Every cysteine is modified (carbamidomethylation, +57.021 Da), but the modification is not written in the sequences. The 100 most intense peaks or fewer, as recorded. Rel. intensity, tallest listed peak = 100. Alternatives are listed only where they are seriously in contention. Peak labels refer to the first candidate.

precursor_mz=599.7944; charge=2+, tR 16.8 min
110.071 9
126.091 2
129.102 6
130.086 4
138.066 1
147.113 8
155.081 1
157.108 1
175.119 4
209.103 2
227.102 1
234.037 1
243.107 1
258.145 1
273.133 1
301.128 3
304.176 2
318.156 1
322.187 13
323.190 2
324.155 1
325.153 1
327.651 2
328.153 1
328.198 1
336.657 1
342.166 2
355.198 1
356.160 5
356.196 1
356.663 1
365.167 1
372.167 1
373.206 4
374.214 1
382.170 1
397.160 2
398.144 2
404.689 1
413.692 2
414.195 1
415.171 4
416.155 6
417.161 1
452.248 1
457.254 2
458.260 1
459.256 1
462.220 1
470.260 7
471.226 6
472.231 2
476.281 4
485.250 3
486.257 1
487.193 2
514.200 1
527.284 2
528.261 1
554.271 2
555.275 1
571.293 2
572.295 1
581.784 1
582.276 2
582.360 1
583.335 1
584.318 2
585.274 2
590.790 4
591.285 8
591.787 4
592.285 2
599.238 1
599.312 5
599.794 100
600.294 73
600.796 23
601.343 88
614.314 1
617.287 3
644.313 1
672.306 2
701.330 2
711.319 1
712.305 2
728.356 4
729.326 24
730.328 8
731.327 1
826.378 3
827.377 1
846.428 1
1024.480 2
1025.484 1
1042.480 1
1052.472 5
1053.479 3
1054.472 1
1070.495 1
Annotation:
y1 +K: 147.11
y3 +PE: 373.21
y4 +P: 470.26
y5 +G: 527.28
y6 +S: 614.31
y8 +GG: 728.36
y12: 1042.48
b5: 471.23
b7 +GG: 585.27
b8 +S: 672.31
b8++: 336.66
b9 +G: 729.33
b9++: 365.17
b10 +P: 826.38
b10++: 413.69
b11++ +P: 462.22
b12 +E: 1052.47
y1-H2O: 129.10
y1-NH3: 130.09
y2-H2O: 258.15
y3-H2O: 355.20
y4-H2O: 452.25
y12-H2O: 1024.48
b8-H2O++: 327.65
b9-H2O: 711.32
b9-NH3: 712.31
b9-H2O++: 356.16
b10-H2O++: 404.69
a8: 644.31
a9: 701.33
p-H2O++: 590.79
p-NH3++: 591.29
p++: 599.79
int. GP: 155.08
int. PE: 227.10
int. PPE: 324.16
b8-H2O++ iso1: 328.15
b9-H2O++ iso1: 356.66
b10++ iso1: 414.20
b5 iso1: 472.23
p-NH3++ iso1: 591.79
p-NH3++ iso2: 592.29
p++ iso1: 600.29
p++ iso2: 600.80
b9 iso1: 730.33
b9 iso2: 731.33
b10 iso1: 827.38
y12-H2O iso1: 1025.48
b12 iso1: 1053.48
Potential peptides: {"RAAGDGGSGPPEK": "99%"}
Modified residues: none; Elemental formula: C48H79N17O19; Calculated mass: 1197.5738 Da; Mass error: +0.4 ppm; Protein: E3 ubiquitin-protein ligase BRE1B (RNF40, O75150); Residues: 8-20; Protein's organism: Homo sapiens; Precursor neutral mass: 1197.574 Da

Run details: This one is from Homo sapiens. Protease used: trypsin. MS2 fragmentation method: HCD.